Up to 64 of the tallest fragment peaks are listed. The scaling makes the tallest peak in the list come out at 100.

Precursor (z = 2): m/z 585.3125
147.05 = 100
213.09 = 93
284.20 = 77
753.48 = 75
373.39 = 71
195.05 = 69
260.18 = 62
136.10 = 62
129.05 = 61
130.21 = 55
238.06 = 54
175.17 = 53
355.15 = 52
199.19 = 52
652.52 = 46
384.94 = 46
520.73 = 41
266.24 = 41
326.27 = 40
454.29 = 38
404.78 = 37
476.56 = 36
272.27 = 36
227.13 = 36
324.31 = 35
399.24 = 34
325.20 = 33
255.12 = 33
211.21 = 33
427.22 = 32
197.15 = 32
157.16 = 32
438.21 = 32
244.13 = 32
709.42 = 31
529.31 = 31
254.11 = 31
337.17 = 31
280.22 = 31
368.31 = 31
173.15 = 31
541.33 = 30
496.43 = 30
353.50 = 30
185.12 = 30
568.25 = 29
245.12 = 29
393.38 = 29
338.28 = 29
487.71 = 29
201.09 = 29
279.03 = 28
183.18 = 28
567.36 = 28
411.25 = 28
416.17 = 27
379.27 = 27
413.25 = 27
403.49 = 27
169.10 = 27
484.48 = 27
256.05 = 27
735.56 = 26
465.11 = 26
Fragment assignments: nothing assigned
Best hit: no reliable match
Observed mass: 1168.610 Da

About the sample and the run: The material is from Mus musculus. These spectra were measured on Orbitrap Fusion Lumos. Fragment tolerance: 0.5 m/z.